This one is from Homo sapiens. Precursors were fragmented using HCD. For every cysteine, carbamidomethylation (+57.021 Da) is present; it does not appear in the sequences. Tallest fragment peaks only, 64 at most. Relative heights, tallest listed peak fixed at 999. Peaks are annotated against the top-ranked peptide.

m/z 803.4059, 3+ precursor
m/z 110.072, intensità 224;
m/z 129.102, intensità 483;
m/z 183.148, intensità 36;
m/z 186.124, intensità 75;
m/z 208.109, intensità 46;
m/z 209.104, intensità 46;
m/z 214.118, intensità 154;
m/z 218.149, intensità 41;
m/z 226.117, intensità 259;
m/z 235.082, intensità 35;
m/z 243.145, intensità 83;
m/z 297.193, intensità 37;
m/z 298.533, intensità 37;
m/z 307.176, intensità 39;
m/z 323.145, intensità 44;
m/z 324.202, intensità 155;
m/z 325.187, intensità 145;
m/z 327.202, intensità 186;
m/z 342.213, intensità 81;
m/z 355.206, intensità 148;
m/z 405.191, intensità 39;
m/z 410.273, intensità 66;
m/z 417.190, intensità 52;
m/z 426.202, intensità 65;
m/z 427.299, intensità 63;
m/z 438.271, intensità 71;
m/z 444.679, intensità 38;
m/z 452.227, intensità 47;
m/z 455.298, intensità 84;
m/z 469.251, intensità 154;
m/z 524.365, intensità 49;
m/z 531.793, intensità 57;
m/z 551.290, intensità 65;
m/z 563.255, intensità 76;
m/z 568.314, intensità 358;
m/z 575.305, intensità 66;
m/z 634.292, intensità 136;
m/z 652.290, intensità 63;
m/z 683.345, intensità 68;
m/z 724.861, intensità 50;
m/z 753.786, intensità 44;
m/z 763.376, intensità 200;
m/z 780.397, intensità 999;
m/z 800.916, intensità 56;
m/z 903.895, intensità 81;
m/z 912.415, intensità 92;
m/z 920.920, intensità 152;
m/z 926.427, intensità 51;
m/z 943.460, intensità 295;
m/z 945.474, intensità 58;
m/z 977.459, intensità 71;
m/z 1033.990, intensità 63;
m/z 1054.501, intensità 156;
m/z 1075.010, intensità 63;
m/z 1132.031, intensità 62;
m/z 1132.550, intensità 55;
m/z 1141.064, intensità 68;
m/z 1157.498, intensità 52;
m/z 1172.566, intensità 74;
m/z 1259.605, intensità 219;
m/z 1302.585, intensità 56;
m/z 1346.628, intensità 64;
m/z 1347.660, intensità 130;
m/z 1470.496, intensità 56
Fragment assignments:
| m/z | ion |
|---|---|
| 218.149 | y2 |
| 355.206 | y3 |
| 469.251 | y4 |
| 568.314 | y5 |
| 683.345 | y6 |
| 780.397 | y7 |
| 943.460 | y8 |
| 1172.566 | y10 |
| 1259.605 | y11 |
| 1346.628 | y12 |
| 920.920 | y16^2 |
| 977.459 | y17^2 |
| 243.145 | b2 |
| 342.213 | b3 |
| 455.298 | b4 |
| 531.793 | b9^2 |
| 575.305 | b10^2 |
| 129.102 | y1-H2O |
| 452.227 | y4-NH3 |
| 551.290 | y5-NH3 |
| 763.376 | y7-NH3 |
| 926.427 | y8-NH3 |
| 1054.501 | y9-NH3 |
| 226.117 | b2-NH3 |
| 324.202 | b3-H2O |
| 325.187 | b3-NH3 |
| 438.271 | b4-NH3 |
| 724.861 | b13-NH3^2 |
| 427.299 | a4 |
| 186.124 | int. NV-CO |
| 209.104 | int. HA |
| 214.118 | int. NV |
| 323.145 | int. NHA |
| 327.202 | int. NVI |
| 563.255 | int. PDVNH |
| 634.292 | int. PDVNHA |
| 110.072 | imm H |
Best match: KNVIIWGNHSSTQYPDVNHAK [0.99]
Precursor error: -3.1 ppm | Source protein: Malate dehydrogenase, cytoplasmic (MDH1, P40925) | Precursor neutral mass: 2407.196 Da | Residues the ladder does not order: K1-N2, W6-H9, T12-Q13, A20-K21